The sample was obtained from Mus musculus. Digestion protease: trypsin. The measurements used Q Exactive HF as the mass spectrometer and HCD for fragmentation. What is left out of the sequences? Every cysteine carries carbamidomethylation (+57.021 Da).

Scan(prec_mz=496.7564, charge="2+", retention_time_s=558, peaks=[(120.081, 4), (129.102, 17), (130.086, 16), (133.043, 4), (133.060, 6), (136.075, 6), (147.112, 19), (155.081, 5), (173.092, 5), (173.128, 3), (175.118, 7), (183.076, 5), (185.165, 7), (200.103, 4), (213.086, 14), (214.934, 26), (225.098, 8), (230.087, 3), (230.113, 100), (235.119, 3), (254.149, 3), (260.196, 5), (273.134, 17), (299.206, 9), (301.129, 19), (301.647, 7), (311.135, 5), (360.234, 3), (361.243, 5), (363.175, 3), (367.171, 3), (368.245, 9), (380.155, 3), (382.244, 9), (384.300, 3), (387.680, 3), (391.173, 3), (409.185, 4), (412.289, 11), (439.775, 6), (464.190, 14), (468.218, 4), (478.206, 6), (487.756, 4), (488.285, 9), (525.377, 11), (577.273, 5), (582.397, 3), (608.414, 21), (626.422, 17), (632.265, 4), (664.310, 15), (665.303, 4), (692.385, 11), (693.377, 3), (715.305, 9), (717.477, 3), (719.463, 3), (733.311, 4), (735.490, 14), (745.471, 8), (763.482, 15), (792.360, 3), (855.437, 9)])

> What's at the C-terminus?
The residue is lysine (K).

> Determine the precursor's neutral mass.
Applying (m/z − 1.00728) × 2 yields 991.498 Da.

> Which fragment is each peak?
y1-H2O (129.102); y1-NH3 (130.086); Imm-Y (136.075); y1 (147.112); y2 (260.196); a2 (273.134); b2 (301.129); y3 (361.243); b5 (632.265); y6 (692.385); b6-H2O (715.305); b6 (733.311); y7 (855.437)

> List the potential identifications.
HYTTETIK
Estimated probability: 98%

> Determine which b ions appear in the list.
b2, b5 and b6.

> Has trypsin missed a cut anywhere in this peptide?
No missed sites.